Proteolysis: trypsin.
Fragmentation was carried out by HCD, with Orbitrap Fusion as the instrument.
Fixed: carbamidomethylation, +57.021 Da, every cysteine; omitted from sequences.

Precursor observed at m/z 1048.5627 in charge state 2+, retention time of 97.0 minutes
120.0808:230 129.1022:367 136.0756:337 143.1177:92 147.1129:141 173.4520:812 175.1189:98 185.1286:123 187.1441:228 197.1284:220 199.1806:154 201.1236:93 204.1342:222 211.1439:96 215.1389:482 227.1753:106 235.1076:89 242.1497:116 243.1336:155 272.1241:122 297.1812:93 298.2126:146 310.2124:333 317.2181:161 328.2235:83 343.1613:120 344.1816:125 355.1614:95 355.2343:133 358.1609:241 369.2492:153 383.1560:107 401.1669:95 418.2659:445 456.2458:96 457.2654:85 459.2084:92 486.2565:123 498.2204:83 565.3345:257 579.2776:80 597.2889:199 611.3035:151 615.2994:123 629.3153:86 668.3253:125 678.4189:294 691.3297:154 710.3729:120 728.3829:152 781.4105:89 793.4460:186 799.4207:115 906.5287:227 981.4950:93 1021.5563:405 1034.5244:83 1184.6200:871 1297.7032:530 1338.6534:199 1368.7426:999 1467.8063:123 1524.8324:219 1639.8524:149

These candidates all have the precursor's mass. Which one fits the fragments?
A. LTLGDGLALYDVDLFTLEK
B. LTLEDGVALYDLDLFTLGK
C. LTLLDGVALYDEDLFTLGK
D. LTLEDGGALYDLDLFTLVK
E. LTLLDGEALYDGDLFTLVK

LTLEDGVALYDLDLFTLGK, listed as B.

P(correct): 99%
Peak identities: y1 +K 147.1129, y2 +G 204.1342, y3 +L 317.2181, y4 +T 418.2659, y5 +F 565.3345, y6 +L 678.4189, y7 +D 793.4460, y8 +L 906.5287, y9 +D 1021.5563, y10 +Y 1184.6200, y11 +L 1297.7032, y12 +A 1368.7426, y13 +V 1467.8063, y14 +G 1524.8324, y15 +D 1639.8524, b2 +LT 215.1389, b3 +L 328.2235, b4 +E 457.2654, b6 +DG 629.3153, b7 +V 728.3829, b8 +A 799.4207, y1-H2O 129.1022, b2-H2O 197.1284, b3-H2O 310.2124, b6-H2O 611.3035, b7-H2O 710.3729, b8-H2O 781.4105, a2 187.1441, int. AL 185.1286, int. LE 243.1336, int. DGV 272.1241, int. DGVA 343.1613, int. TLE 344.1816, int. LED 358.1609, int. EDGV 401.1669, int. TLED 459.2084, imm. F 120.0808, imm. Y 136.0756